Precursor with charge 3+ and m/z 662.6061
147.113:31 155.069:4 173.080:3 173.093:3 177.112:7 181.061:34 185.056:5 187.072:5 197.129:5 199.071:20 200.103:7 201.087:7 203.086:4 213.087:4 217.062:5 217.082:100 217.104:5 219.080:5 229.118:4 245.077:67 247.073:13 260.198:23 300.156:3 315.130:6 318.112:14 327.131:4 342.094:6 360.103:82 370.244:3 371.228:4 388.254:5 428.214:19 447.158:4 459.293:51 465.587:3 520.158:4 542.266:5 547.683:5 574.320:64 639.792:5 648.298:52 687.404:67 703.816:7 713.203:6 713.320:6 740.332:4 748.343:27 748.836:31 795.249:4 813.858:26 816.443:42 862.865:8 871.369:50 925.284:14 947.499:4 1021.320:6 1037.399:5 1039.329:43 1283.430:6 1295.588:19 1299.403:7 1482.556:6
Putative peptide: DEDMAEPDNMEIDAQIK + a sodium ion in place of a proton (+21.982 Da) (site open)
Match confidence: 0.90
Neutral mass: 1984.796 Da
Fragment matches:
147.113 31 y1
155.069 4 ?
173.080 3 ?
173.093 3 internal AE-28
177.112 7 ?
181.061 34 ?
185.056 5 ?
187.072 5 internal DA
197.129 5 ?
199.071 20 ?
200.103 7 internal AQ
201.087 7 internal AE
203.086 4 internal MA
213.087 4 ?
217.062 5 ?
217.082 100 a2
217.104 5 ?
219.080 5 internal DM-28
229.118 4 internal ID
245.077 67 b2
247.073 13 internal DM
260.198 23 y2
300.156 3 internal IDA
315.130 6 internal DAQ
318.112 14 internal DMA
327.131 4 ?
342.094 6 b3-18
360.103 82 b3
370.244 3 y3-18
371.228 4 y3-17
388.254 5 y3
428.214 19 internal IDAQ
447.158 4 ?
459.293 51 y4
465.587 3 ?
520.158 4 ?
542.266 5 ?
547.683 5 ?
574.320 64 y5
639.792 5 y11-17^2
648.298 52 y11^2
687.404 67 y6
703.816 7 y12-18^2
713.203 6 ?
713.320 6 ?
740.332 4 ?
748.343 27 y13^2
748.836 31 ?
795.249 4 ?
813.858 26 y14^2
816.443 42 y7
862.865 8 y15-17^2
871.369 50 y15^2
925.284 14 b8
947.499 4 ?
1021.320 6 b9-18
1037.399 5 ?
1039.329 43 b9
1283.430 6 ?
1295.588 19 y11
1299.403 7 b11
1482.556 6 ?

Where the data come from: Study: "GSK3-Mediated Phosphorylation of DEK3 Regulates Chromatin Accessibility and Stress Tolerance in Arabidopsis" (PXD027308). Origin (species): Arabidopsis thaliana. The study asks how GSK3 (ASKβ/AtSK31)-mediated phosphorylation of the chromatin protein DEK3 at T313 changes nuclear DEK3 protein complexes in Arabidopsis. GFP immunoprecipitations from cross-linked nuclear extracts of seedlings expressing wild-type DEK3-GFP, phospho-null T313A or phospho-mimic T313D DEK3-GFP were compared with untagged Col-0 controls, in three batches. Recorded for this sample: material: seedling nuclei; time: 10 days old; treatment: GFP immunoprecipitation; extract: anti-GFP pull-down of cross-linked nuclear extract. Digested with trypsin. Spectra were acquired by HCD fragmentation; the instrument was Q Exactive.